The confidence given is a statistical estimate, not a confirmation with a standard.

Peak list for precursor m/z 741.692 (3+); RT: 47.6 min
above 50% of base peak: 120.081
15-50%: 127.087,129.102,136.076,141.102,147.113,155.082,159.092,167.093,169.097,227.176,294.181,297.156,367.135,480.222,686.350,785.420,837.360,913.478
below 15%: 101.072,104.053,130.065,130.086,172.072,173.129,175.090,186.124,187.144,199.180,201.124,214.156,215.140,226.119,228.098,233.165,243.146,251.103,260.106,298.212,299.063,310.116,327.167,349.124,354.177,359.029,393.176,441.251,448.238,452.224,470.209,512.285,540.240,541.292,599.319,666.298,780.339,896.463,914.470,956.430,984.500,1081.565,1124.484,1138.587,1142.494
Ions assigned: [(101.072, "immonium Q"), (120.081, "immonium F"), (127.087, "internal GP-CO"), (129.102, "y1-H2O"), (130.086, "y1-NH3"), (141.102, "internal PA-CO"), (147.113, "y1"), (155.082, "internal GP"), (159.092, "immonium W"), (169.097, "internal PA"), (172.072, "internal NG"), (226.119, "internal GPA"), (294.181, "y2"), (297.156, "internal PAQ"), (310.116, "internal DH(cam)"), (327.167, "internal TGPA"), (349.124, "b3-H2O"), (354.177, "internal GPAQ"), (367.135, "b3"), (393.176, "internal SSAF"), (441.251, "y3"), (448.238, "y8-H2O^2+"), (452.224, "a4"), (480.222, "b4"), (512.285, "y4"), (541.292, "y10^2+"), (599.319, "y5"), (666.298, "b5"), (686.350, "y6"), (780.339, "b6"), (785.420, "y7"), (837.360, "b7"), (913.478, "y8"), (956.430, "b18-H2O^2+"), (1081.565, "y10"), (1124.484, "b10-H2O"), (1138.587, "y11"), (1142.494, "b10")]
Best match: GDH(cam)LWNGFTGPAQVSSAFFK
How sure: 0.40
Next best: (cam)-GDHLWNGFTGPAQVSSAFFK (0.35); another sequence or form (0.25)
Same sequence; the site is what is uncertain.
Precursor neutral mass: 2222.054 Da

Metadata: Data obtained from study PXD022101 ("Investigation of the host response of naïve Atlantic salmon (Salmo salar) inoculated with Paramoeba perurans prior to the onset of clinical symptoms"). Taxonomy: Salmo salar. Digestion was done with trypsin. The fragmentation method was HCD, and the measurements were made on Q Exactive.